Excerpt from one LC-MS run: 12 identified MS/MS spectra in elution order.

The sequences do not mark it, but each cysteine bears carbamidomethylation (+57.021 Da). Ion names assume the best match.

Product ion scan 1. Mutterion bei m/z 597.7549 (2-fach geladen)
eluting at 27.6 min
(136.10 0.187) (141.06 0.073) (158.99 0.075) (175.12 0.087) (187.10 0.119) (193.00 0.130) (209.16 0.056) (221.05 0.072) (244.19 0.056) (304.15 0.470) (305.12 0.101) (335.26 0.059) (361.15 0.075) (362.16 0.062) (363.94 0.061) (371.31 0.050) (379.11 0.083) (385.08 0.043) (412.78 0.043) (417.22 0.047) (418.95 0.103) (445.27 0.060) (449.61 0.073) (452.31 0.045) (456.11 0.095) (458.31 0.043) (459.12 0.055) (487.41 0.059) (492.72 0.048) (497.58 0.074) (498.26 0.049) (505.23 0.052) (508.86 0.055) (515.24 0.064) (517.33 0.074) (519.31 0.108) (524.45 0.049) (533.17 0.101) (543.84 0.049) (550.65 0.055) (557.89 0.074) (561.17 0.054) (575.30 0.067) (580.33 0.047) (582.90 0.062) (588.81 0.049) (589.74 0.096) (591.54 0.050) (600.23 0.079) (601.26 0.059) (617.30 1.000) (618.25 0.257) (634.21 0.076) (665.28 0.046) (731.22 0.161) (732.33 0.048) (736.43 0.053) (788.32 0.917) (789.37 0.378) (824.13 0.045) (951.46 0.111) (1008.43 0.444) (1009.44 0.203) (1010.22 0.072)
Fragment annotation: 175.12 y1 +R, 304.15 y2 +E, 617.30 y5 +PTD, 731.22 y6 +N, 788.32 y7 +G, 951.46 y8 +Y, 1008.43 y9 +G, 187.10 b2 +GE, 244.19 b3 +G, 600.23 y5-NH3, 561.17 b6-NH3, 158.99 a2, 379.11 a4, 588.81 parent-H2O++, 589.74 parent-NH3++, 136.10 immonium Y, 618.25 y5 isotope, 732.33 y6 isotope, 789.37 y7 isotope, 1009.44 y9 isotope
Proposed peptide: GEGYGNPTDER (99%)
Modifications: none | Molecular formula: C48H71N15O21

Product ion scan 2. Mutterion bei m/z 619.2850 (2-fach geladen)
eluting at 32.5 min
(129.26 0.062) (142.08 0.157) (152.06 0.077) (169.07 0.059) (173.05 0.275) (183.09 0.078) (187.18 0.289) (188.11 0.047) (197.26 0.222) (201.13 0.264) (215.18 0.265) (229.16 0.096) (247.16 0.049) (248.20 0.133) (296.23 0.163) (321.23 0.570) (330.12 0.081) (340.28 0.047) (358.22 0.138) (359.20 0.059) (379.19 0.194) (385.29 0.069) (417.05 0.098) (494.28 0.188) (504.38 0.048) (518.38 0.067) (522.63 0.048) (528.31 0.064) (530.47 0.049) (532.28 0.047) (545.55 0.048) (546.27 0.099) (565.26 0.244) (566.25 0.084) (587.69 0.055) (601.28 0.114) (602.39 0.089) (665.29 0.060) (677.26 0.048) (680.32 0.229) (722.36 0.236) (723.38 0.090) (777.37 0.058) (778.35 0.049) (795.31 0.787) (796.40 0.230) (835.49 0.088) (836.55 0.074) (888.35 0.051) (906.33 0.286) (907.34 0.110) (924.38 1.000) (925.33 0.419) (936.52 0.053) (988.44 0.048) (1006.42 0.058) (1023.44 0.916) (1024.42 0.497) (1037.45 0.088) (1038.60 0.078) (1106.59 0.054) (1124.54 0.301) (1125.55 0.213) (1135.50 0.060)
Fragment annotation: 248.20 y2 +TK, 379.19 y3 +M, 494.28 y4 +D, 565.26 y5 +A, 680.32 y6 +D, 795.31 y7 +D, 924.38 y8 +E, 1023.44 y9 +V, 1124.54 y10 +T, 215.18 b2 +LT, 129.26 y1-H2O, 777.37 y7-H2O, 906.33 y8-H2O, 1006.42 y9-NH3, 1106.59 y10-H2O, 197.26 b2-H2O, 296.23 b3-H2O, 187.18 a2, 566.25 y5 isotope, 796.40 y7 isotope, 925.33 y8 isotope, 1024.42 y9 isotope, 1125.55 y10 isotope
Proposed peptide: LTVEDDADMTK (99%)
Modifications: none | Molecular formula: C50H84N12O22S

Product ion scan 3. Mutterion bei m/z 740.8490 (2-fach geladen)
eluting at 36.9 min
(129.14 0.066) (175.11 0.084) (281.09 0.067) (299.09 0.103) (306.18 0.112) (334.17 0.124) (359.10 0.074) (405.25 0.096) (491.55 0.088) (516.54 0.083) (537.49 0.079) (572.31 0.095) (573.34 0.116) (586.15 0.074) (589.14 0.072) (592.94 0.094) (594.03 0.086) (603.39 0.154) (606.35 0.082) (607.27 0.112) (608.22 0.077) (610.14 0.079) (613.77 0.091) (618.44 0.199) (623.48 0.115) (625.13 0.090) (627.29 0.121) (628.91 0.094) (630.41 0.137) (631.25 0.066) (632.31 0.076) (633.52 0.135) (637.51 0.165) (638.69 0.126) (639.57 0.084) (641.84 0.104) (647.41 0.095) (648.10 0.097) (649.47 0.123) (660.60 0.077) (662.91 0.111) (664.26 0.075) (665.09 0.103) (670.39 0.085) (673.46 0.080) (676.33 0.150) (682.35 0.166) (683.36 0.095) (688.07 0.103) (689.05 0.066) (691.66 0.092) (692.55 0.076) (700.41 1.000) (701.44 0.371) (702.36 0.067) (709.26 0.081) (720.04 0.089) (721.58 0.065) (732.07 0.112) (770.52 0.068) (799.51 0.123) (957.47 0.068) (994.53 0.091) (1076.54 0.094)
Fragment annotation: 603.39 y6, 700.41 y7 +P, 799.51 y8 +V, 1076.54 y10 +NY, 334.17 b2 +M[Oxidation]W, 405.25 b3 +A, 682.35 b5 +NY, 129.14 y1-H2O, 664.26 b5-H2O, 957.47 b8-H2O, 306.18 a2, 732.07 parent-H2O++, 701.44 y7 isotope
Proposed peptide: M[Oxidation]WANYVPPASNSK (90%)
Modifications: oxidation on M1 | Molecular formula: C66H97N17O20S

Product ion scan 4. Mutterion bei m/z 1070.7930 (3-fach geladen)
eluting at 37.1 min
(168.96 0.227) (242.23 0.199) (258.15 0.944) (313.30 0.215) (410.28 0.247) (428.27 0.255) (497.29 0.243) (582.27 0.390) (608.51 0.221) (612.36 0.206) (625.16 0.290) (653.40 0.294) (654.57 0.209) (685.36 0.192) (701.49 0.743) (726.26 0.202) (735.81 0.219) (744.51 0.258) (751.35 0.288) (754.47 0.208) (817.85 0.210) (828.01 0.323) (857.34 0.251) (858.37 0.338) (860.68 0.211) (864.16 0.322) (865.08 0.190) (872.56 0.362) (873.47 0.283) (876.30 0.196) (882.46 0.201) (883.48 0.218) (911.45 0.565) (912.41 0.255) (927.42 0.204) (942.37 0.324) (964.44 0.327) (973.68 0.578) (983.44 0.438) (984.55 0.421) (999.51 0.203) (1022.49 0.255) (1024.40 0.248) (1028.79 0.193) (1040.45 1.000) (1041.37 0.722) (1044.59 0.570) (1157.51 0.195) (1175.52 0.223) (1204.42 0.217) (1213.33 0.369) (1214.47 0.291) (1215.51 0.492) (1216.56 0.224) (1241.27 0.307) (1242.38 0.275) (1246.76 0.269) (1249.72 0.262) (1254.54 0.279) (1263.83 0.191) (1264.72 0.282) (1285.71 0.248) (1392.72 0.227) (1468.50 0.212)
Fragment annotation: 258.15 y3 +PAA, 625.16 y6 +HET, 313.30 y6++, 754.47 y7 +E, 882.46 y8 +Q, 983.44 y9 +T, 1215.51 y11 +TM, 608.51 y11++, 872.56 y16++, 428.27 b4, 751.35 b7 +PPE, 168.96 b2-H2O, 410.28 b4-H2O, 497.29 a5, 1216.56 y11 isotope
Proposed peptide: EGLQPPEEEAEEEPSQSETMTQEHETPAA (90%)
Modifications: none | Molecular formula: C131H200N34O58S

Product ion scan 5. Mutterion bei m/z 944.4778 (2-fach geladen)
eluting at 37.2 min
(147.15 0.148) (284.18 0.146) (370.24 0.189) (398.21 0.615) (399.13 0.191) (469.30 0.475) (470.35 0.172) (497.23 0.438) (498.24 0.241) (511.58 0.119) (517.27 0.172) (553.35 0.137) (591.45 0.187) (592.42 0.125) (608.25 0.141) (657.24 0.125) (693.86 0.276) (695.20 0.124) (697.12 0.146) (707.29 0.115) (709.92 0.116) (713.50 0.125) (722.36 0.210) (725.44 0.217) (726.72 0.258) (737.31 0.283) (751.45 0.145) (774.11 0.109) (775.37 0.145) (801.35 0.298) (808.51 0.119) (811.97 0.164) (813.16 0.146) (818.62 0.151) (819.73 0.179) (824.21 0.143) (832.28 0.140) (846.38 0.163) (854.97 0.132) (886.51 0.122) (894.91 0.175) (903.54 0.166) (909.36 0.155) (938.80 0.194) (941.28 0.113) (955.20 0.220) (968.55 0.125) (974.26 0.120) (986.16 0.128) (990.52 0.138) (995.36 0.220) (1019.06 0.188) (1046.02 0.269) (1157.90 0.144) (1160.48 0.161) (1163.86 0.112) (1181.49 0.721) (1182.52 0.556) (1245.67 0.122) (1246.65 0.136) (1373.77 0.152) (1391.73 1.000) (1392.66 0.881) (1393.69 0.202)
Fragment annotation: 147.15 y1 +K, 725.44 y6, 955.20 y8 +DD, 1181.49 y10 +PE, 591.45 y10++, 1391.73 y12 +PL, 846.38 y15++ +SNV, 894.91 y16++ +P, 398.21 b4, 497.23 b5 +V, 707.29 b7 +PL, 370.24 a4, 284.18 y2 or b3, 469.30 a5 or y8-H2O++, 399.13 b4 isotope, 1182.52 y10 isotope, 1392.66 y12 isotope
Proposed peptide: VPSNVPLPEDDAEQLHK (99%)
Modifications: none | Molecular formula: C82H130N22O29

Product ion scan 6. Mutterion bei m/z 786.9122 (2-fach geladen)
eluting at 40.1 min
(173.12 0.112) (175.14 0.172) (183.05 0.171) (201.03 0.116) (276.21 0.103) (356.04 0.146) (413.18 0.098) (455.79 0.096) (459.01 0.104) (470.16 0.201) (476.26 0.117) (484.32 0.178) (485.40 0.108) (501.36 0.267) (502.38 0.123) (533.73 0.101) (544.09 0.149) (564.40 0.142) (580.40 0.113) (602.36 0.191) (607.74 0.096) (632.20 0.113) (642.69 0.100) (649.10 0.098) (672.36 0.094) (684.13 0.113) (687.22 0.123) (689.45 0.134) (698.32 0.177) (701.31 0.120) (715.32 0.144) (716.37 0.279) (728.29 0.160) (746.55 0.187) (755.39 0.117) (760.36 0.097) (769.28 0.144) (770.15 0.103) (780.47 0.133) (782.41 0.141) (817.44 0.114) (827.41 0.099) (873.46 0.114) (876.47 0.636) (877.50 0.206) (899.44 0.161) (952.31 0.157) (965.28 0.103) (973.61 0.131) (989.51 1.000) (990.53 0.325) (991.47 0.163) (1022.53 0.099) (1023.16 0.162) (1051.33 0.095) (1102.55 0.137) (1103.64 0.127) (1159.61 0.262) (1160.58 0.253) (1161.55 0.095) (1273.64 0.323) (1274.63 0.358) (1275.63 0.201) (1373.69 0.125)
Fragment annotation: 175.14 y1 +R, 276.21 y2 +T, 501.36 y4 +PQ, 602.36 y5 +T, 716.37 y6 +N, 876.47 y7 +C, 989.51 y8 +L, 1102.55 y9 +I, 1159.61 y10 +G, 580.40 y10++, 1273.64 y11 +N, 201.03 b2 +VT, 183.05 b2-H2O, 173.12 a2, 877.50 y7 isotope, 990.53 y8 isotope
Proposed peptide: VTVNGILCNTPQTR (99%)
Modifications: only the fixed ones | Molecular formula: C65H113N21O22S | Protein's organism: Arabidopsis thaliana

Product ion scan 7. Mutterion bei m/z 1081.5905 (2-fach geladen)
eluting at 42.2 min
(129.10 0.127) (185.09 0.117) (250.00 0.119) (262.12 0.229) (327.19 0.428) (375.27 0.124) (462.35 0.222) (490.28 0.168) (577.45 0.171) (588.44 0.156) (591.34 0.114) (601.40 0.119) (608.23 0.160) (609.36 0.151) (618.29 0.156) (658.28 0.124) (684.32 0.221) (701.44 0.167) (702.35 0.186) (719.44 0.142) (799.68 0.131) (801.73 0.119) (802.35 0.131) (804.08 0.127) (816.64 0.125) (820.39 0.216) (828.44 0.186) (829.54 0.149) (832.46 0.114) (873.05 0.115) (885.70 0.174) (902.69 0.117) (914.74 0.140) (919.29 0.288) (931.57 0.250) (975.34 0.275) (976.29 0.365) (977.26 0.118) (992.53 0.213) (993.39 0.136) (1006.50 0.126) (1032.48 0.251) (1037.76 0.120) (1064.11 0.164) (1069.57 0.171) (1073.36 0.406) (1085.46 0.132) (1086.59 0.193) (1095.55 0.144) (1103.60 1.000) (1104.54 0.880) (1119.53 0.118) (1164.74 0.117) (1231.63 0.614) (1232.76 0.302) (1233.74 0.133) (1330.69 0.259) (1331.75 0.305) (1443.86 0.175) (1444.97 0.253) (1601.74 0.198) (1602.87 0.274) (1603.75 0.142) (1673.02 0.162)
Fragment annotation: 262.12 y2 +DK, 375.27 y3 +I, 820.39 y7, 1006.50 y9 +SV, 1103.60 y10 +P, 1231.63 y11 +K, 1330.69 y12 +V, 1601.74 y15 +GTL, 801.73 y15++, 1673.02 y16 +A, 327.19 b3 +VLN, 490.28 b4 +Y, 832.46 b8, 931.57 b9 +V, 129.10 y1-H2O, 802.35 y7-H2O, 701.44 b7-H2O, 185.09 a2, 462.35 a4, 601.40 b6-NH3 or y5-NH3, 618.29 y5 or b6, 702.35 b7-NH3 or y6-NH3, 719.44 b7 or y6, 1443.86 b14 or y13, 1104.54 y10 isotope, 1232.76 y11 isotope
Proposed peptide: VLNYAGTLVKPSVTTNEIDK (99%)
Modifications: none | Molecular formula: C96H160N24O32

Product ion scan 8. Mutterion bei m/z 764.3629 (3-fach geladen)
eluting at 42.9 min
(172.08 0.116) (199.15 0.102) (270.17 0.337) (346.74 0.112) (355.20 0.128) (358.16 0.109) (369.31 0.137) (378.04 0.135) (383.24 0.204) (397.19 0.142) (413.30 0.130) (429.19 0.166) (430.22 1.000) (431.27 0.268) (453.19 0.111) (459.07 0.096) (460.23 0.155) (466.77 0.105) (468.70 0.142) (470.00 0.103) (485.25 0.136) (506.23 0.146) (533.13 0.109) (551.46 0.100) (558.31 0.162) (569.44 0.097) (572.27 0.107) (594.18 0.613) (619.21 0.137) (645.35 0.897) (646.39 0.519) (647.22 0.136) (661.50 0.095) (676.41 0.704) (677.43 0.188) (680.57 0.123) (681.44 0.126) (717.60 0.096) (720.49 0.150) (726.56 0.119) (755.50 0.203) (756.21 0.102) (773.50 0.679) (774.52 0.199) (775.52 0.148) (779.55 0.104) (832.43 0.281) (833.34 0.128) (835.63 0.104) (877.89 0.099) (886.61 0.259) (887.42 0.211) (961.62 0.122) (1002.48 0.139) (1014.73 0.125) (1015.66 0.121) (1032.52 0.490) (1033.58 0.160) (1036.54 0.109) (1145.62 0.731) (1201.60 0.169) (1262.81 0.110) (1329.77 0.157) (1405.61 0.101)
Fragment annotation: 430.22 y4, 558.31 y5 +Q, 645.35 y6 +S, 773.50 y7 +Q, 886.61 y8 +L, 1201.60 y11 +GEE, 681.44 y12++ +C, 485.25 b6, 1405.61 b14, 1014.73 b20-H2O++, 358.16 a5, 431.27 y4 isotope, 774.52 y7 isotope
Proposed peptide: GSPGSVQIFGCGEELQSQPSAR (90%)
Modifications: only the fixed ones | Molecular formula: C95H151N29O35S

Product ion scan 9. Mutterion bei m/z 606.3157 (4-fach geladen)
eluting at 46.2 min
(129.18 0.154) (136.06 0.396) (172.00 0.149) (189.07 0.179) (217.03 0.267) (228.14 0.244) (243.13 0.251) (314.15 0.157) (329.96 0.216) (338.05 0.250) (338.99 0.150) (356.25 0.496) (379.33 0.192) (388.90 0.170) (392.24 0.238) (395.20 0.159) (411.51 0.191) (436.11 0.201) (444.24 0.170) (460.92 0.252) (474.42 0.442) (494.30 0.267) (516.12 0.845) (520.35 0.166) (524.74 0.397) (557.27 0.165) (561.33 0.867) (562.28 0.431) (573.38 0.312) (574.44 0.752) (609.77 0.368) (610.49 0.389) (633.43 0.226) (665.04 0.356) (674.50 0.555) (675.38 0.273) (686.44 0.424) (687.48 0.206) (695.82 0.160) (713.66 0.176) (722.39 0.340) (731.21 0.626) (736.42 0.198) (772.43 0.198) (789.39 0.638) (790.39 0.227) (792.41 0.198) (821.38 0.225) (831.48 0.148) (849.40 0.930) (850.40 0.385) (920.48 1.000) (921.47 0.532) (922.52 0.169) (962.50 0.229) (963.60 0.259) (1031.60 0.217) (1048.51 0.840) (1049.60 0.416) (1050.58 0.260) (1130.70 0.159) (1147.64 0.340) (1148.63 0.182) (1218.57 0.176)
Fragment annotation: 474.42 y4, 561.33 y5 +S, 674.50 y6 +I, 789.39 y7 +D, 395.20 y7++, 920.48 y8 +M, 460.92 y8++, 1048.51 y9 +Q, 1147.64 y10 +V, 574.44 y10++, 1218.57 y11 +A, 609.77 y11++, 731.21 y13++ +NQ, 736.42 y19+++, 217.03 b2 +SE, 573.38 b5 +LKD, 686.44 b6 +L, 849.40 b7 +Y, 962.50 b8 +I, 129.18 y1-H2O, 772.43 y7-NH3, 1031.60 y9-NH3, 831.48 b7-H2O, 189.07 a2, 136.06 immonium Y, 562.28 y5 isotope, 675.38 y6 isotope, 687.48 b6 isotope, 790.39 y7 isotope, 850.40 b7 isotope, 921.47 y8 isotope, 1049.60 y9 isotope, 1148.63 y10 isotope
Proposed peptide: SELKDLYINQAVQMDISGNRK (99%)
Modifications: none | Molecular formula: C103H172N30O35S | Protein's organism: Arabidopsis thaliana

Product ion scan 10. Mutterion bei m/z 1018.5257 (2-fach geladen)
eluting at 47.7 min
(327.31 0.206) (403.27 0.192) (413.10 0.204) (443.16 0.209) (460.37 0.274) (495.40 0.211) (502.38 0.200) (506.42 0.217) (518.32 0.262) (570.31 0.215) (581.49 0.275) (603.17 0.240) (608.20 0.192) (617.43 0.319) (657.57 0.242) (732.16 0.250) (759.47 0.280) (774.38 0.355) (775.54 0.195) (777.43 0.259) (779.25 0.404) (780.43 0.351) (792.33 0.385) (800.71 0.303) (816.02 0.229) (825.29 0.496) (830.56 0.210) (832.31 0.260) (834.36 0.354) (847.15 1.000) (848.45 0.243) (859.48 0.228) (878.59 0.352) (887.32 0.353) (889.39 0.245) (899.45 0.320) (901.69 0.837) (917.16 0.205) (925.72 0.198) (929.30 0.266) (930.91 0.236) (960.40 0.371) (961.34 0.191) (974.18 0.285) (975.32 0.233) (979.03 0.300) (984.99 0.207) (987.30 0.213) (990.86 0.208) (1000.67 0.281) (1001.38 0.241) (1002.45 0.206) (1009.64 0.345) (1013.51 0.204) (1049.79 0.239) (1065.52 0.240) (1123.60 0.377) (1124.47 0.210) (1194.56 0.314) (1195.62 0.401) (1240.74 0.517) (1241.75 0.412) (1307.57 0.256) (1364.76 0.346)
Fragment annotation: 617.43 y5, 832.31 y7 +SQ, 889.39 y8 +G, 960.40 y9 +A, 1123.60 y10 +Y, 1194.56 y11 +A, 1307.57 y12 +I, 1364.76 y13 +G, 502.38 b5, 327.31 a4, 1009.64 parent-H2O++, 961.34 y9 isotope, 1124.47 y10 isotope
Proposed peptide: IGAIM[Oxidation]GLGIAYAGSQNDQIK (90%)
Modifications: oxidation on M5 | Molecular formula: C88H146N24O29S

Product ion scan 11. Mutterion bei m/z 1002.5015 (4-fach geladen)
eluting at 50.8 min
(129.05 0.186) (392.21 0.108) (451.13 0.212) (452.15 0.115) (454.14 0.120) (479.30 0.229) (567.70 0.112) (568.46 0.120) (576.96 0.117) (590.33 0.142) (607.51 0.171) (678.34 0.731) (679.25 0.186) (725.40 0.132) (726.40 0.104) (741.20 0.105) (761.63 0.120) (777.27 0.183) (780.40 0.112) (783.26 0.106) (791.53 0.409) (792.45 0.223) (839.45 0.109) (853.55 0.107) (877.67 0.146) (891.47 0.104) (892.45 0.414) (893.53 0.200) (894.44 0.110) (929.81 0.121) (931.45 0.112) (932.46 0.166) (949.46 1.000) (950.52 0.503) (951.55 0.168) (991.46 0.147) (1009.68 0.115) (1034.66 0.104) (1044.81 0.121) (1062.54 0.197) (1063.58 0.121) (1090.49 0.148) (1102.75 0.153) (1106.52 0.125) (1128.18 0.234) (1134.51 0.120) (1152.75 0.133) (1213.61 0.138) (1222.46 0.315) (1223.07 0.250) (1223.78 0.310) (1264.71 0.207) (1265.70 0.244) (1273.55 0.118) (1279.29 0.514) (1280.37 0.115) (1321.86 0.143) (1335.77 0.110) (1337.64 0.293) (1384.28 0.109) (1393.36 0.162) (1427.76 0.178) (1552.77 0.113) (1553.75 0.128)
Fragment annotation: 392.21 y4, 479.30 y5 +S, 678.34 y7 +AQ, 791.53 y8 +I, 892.45 y9 +T, 949.46 y10 +G, 1062.54 y11 +L, 1337.64 y13 +DC, 1128.18 y21++, 1223.78 y35+++, 454.14 b4, 780.40 b7 +PDN, 576.96 b11++, 1265.70 b12 +I, 1223.07 b23++, 1279.29 b24++ +L, 1335.77 b25++ +I, 1393.36 b26++ +D, 129.05 y1-H2O, 931.45 y10-H2O, 932.46 y10-NH3, 1090.49 y20-H2O++, 1384.28 b26-H2O++, 1134.51 b11-H2O or b32+++, 679.25 y7 isotope, 792.45 y8 isotope, 893.53 y9 isotope, 950.52 y10 isotope, 1063.58 y11 isotope
Proposed peptide: IKPDPDNGTITITDTGIGM[Oxidation]TKEELIDCLGTIAQSGTSK (90%)
Modifications: oxidation on M19 | Molecular formula: C168H284N44O64S2

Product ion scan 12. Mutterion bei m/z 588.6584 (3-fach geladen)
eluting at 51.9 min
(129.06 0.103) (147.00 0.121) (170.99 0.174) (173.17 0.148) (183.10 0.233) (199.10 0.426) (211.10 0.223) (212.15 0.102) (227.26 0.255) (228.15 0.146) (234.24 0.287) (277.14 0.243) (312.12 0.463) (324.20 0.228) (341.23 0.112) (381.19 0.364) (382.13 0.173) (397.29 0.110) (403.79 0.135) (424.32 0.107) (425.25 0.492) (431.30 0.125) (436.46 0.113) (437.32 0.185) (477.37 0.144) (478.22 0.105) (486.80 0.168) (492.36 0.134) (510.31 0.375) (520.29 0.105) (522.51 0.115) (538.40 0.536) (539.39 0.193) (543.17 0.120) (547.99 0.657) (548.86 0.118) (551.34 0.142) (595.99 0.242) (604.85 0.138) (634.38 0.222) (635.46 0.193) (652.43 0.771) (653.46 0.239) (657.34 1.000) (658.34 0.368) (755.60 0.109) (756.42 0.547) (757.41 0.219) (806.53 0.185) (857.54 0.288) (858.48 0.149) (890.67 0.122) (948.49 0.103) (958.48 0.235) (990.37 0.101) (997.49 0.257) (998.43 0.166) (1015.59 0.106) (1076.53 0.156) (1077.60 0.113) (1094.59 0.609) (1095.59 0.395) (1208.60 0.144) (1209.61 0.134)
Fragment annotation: 147.00 y1 +K, 234.24 y2 +S, 381.19 y3 +F, 510.31 y4 +E, 657.34 y5 +F, 756.42 y6 +V, 857.54 y7 +T, 958.48 y8 +T, 1015.59 y9 +G, 199.10 b2 +TP, 312.12 b3 +L, 425.25 b4 +L, 538.40 b5 +I, 652.43 b6 +N, 806.53 b8 +PG, 403.79 b8++, 997.49 y9-H2O, 547.99 y10-H2O++, 1208.60 y11-H2O, 604.85 y11-H2O++, 520.29 b5-H2O, 634.38 b6-H2O, 397.29 a4, 539.39 b5 isotope, 653.46 b6 isotope, 658.34 y5 isotope, 757.41 y6 isotope, 858.48 y7 isotope, 998.43 y9-H2O isotope, 1209.61 y11-H2O isotope
Proposed peptide: TPLLINPGTTVFEFSK (99%)
Modifications: none | Molecular formula: C83H130N18O24

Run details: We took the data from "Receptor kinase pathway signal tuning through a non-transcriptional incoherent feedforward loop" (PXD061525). The biological material was derived from Arabidopsis thaliana. Enzyme used for proteolysis: trypsin. Spectrometer: Orbitrap Fusion. Fragment m/z values are accurate only to about 0.5.